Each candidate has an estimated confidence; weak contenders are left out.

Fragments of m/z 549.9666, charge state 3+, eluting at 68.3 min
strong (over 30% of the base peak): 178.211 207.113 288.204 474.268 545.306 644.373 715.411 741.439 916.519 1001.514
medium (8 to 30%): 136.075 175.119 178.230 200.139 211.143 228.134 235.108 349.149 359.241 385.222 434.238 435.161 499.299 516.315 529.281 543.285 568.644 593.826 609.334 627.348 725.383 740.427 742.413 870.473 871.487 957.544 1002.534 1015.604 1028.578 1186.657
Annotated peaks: 175.12 = y1; 288.20 = y2; 359.24 = y3; 474.27 = y4; 545.31 = y5; 644.37 = y6; 715.41 = y7; 957.54 = y8; 1028.58 = y9; 1186.66 = y11; 593.83 = y11^2+; 235.11 = b2; 349.15 = b3; 627.35 = y6-17; 207.11 = a2; 200.14 = internal-NI-28; 228.13 = internal-NI; 385.22 = internal-AAK(gg)
Peptide: FSNISAAK(gg)AVADAIR
Certainty: firm
Elemental formula: C71H118N22O23 | Intensity explained: 55% | Backbone bonds with an ion: 12 of 14 | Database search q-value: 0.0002 | Source protein: T-complex protein 1 subunit delta (CCT4, P50991) | Residues: 35-49

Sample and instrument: Source organism: Homo sapiens. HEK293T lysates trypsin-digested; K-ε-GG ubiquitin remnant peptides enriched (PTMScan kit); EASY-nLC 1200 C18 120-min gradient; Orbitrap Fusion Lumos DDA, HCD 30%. Experimental condition: strain: HEK293T; material: cells; genotype: mysterin wild type overexpression; extract: K-ε-GG ubiquitin remnant peptide enrichment. Digested with trypsin. Instrument: Orbitrap Fusion Lumos, HCD.